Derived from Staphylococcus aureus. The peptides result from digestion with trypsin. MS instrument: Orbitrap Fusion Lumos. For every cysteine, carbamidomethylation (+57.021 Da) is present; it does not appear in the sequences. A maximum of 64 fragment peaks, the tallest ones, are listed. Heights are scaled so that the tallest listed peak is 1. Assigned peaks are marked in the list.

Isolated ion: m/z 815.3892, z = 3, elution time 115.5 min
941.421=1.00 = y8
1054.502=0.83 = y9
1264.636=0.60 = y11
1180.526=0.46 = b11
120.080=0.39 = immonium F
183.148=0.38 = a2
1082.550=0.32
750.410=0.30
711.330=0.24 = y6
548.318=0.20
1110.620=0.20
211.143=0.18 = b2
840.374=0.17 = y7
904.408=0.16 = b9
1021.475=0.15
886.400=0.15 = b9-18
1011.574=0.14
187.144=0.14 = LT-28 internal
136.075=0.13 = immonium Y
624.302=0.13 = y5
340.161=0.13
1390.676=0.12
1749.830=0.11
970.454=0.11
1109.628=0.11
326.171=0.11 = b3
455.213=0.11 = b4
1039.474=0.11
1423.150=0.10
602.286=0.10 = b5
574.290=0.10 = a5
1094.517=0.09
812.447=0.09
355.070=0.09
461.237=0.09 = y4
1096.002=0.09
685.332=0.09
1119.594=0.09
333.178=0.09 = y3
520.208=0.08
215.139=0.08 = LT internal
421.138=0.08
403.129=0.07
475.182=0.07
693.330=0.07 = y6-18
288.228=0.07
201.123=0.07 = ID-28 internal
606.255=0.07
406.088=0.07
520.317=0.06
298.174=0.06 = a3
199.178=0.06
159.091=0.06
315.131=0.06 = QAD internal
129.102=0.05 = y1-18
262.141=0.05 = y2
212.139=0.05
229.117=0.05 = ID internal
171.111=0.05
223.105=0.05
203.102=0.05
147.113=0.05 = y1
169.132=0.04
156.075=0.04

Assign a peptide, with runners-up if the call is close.
PIDEFTSGGFEPILTESYQADK, 99%

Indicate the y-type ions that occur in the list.
y1, y2, y3, y4, y5, y6, y7, y8, y9 and y11.